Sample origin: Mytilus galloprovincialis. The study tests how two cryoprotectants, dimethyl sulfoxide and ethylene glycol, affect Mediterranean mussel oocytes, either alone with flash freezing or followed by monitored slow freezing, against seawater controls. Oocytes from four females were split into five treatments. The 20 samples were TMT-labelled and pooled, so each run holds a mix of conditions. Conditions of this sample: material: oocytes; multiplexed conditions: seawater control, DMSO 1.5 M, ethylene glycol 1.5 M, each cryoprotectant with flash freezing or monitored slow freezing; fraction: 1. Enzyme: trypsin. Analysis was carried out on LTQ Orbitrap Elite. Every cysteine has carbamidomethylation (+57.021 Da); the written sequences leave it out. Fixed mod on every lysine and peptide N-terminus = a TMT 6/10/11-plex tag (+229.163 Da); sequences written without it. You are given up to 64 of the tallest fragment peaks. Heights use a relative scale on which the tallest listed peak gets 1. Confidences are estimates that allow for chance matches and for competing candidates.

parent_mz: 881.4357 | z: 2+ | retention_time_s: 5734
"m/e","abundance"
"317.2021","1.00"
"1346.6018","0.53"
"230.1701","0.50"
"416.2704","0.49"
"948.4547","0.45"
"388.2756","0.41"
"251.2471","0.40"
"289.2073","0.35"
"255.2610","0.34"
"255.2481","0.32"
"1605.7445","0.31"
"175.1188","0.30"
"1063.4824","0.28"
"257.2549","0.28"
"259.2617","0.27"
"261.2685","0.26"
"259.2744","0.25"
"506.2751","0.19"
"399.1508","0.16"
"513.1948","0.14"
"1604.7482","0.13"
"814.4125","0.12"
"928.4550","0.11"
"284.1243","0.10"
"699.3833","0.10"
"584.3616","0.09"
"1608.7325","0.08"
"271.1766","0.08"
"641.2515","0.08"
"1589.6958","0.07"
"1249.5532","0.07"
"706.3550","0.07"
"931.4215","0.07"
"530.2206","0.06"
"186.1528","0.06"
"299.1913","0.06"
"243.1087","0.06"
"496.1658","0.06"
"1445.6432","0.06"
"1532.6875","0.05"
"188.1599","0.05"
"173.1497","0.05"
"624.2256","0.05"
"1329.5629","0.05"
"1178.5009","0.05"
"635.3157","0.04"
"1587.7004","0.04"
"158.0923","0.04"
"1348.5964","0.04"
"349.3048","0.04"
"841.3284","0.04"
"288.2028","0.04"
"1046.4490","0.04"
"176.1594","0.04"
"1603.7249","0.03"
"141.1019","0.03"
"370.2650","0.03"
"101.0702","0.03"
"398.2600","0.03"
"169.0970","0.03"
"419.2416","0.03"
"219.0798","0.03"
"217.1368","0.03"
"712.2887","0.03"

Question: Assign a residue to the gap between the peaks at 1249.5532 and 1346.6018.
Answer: The match is proline (P): gap 97.0486, residue mass 97.0528.

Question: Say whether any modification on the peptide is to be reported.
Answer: No modifications to list.

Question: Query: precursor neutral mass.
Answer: 1760.857 Da, i.e. (m/z − 1.00728) × 2.

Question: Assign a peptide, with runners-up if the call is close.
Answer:
1. SVPADDNQAESMIR [99%]

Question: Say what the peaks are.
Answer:
* 175.1188 = y1
* 288.2028 = y2
* 419.2416 = y3
* 506.2751 = y4
* 635.3157 = y5
* 706.3550 = y6
* 948.4547 = y8
* 1063.4824 = y9
* 1178.5009 = y10
* 1249.5532 = y11
* 1346.6018 = y12
* 317.2021 = b1
* 416.2704 = b2
* 584.3616 = b4
* 699.3833 = b5
* 814.4125 = b6
* 928.4550 = b7
* 158.0923 = y1-NH3
* 271.1766 = y2-NH3
* 931.4215 = y8-NH3
* 1046.4490 = y9-NH3
* 1329.5629 = y12-NH3
* 398.2600 = b2-H2O
* 289.2073 = a1
* 388.2756 = a2
* 141.1019 = internal-PA-CO
* 169.0970 = internal-PA
* 219.0798 = internal-SM
* 243.1087 = internal-NQ
* 284.1243 = internal-PAD
* 399.1508 = internal-PADD
* 513.1948 = internal-PADDN
* 641.2515 = internal-PADDNQ
* 101.0702 = imm(Q)
* 230.1701 = intact tag

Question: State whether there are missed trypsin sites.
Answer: None present.